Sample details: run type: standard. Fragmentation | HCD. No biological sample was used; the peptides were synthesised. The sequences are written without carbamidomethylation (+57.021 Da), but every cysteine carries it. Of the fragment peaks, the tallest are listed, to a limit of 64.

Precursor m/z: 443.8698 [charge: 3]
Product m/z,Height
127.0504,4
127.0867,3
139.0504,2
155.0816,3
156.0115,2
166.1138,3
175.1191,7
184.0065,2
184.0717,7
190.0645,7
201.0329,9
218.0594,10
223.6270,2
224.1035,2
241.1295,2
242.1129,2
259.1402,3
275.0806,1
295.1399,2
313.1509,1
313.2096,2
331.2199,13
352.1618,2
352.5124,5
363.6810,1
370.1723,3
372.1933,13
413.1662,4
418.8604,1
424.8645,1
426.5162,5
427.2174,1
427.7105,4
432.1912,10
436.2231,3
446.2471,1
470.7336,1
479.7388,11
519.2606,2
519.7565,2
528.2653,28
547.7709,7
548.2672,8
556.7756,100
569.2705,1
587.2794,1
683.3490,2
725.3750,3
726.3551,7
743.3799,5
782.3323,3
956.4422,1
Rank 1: GCGPSQPAEDRR, probability 99%
Modifications: only the fixed ones
Chemical formula: C51H84N20O20S
Explained intensity: 83%
Observed mass: 1328.588 Da
Marked peaks: 556.7756 is y10(2+), 528.2653 is y9(2+), 372.1933 is y6(2+), 331.2199 is y2, 479.7388 is y8(2+), 218.0594 is b2, 548.2672 is y10-17(2+), 726.3551 is y6-17, 547.7709 is y10-18(2+), 190.0645 is a2, 175.1191 is y1, 352.5124 is y9(3+), 743.3799 is y6, 427.7105 is y7-17(2+), 413.1662 is int. PAED, 127.0867 is int. GP-28, 436.2231 is y7(2+), 166.1138 is y2(2+), 155.0816 is int. GP, 370.1723 is int. GPSQ, 725.3750 is y6-18, 519.7565 is y9-17(2+), 313.2096 is y2-18, 242.1129 is int. GPS, 223.6270 is y3(2+), 519.2606 is y9-18(2+), 295.1399 is int. PSQ-18, 224.1035 is int. GPS-18, 446.2471 is y3, 569.2705 is int. PAEDR, 470.7336 is y8-18(2+), 363.6810 is y6-17(2+), 313.1509 is int. PSQ, 427.2174 is y7-18(2+), 424.8645 is y11(3+), 275.0806 is b3